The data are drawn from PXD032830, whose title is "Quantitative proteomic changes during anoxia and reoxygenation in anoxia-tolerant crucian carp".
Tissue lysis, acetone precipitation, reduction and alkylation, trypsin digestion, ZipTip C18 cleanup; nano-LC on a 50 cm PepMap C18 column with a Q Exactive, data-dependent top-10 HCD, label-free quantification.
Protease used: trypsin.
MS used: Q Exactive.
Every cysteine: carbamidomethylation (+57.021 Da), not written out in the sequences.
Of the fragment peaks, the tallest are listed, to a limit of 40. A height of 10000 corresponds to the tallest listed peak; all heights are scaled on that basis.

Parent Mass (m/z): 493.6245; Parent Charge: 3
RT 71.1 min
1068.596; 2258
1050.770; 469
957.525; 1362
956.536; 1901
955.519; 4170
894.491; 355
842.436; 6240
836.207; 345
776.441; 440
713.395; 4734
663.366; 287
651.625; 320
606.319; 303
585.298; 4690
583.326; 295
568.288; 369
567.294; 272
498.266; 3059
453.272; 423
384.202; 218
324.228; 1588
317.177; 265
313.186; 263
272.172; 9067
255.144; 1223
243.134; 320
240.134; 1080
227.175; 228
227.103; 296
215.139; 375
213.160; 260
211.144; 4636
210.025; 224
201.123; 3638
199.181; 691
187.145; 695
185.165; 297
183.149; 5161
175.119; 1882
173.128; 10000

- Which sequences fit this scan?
  1. SLIPLLEKSPEPR, probability 0.99

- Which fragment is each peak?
  a2 at 173.128; y1 at 175.119; int. IP-CO at 183.149; int. LI-CO at 199.181; b2 at 201.123; int. IP at 211.144; int. LE-CO at 215.139; int. PE at 227.103; int. LI at 227.175; int. LE at 243.134; y2-NH3 at 255.144; y2 at 272.172; int. KSP at 313.186; int. LIP at 324.228; int. PLLE at 453.272; y4 at 498.266; y10++ at 583.326; y5 at 585.298; y6 at 713.395; y7 at 842.436; y8 at 955.519; y9 at 1068.596

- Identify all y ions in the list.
  y1, y2, y4, y5, y6, y7, y8, y9 and y10.

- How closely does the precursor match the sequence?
  Calculated m/z 493.6241 implies an error of +0.8 ppm.

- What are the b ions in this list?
  b2.

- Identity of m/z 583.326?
  The m/z 583.326 peak is y10++, meaning the last 10 residues (PLLEKSPEPR), charge 2+.